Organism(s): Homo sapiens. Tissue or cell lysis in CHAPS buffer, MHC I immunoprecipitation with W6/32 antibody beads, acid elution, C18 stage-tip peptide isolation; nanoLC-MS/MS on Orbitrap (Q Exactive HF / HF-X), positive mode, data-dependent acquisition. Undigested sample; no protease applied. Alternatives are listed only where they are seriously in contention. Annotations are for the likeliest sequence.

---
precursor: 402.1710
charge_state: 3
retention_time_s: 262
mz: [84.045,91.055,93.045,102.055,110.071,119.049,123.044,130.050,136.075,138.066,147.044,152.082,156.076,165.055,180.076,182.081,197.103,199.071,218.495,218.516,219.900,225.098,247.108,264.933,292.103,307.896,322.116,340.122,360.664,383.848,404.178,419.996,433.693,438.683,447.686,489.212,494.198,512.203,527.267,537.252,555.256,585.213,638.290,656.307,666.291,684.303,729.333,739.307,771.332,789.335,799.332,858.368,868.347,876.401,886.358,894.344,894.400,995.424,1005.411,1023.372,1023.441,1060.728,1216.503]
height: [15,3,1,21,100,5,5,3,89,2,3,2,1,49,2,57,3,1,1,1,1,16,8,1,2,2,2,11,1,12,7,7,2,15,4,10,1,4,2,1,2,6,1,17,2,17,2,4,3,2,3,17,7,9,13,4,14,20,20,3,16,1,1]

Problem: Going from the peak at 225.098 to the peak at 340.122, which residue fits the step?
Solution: Observed difference: 115.024. Matching residue: aspartate (D). Residue mass: 115.027.

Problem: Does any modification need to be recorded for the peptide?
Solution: No, none to report.

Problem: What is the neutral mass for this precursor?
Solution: 1203.491 Da [(m/z − 1.00728) × 3].

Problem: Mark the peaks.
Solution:
mz,ion
84.05,imm E-H2O
102.06,imm E
110.07,imm H
136.08,imm Y
182.08,y1
197.10,a2
225.10,b2
322.12,b3-H2O
340.12,b3
360.66,b6++
404.18,b7++
438.68,b8-H2O++
447.69,b8++
789.34,b7-H2O
995.42,a9
1005.41,b9-H2O
1023.44,b9

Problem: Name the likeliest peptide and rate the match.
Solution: {"HSDHRSSSEY": 0.99}

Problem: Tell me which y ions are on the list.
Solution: y1.

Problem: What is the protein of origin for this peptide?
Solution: Chromodomain-helicase-DNA-binding protein 1 (CHD1, O14646), residues 1640 to 1649.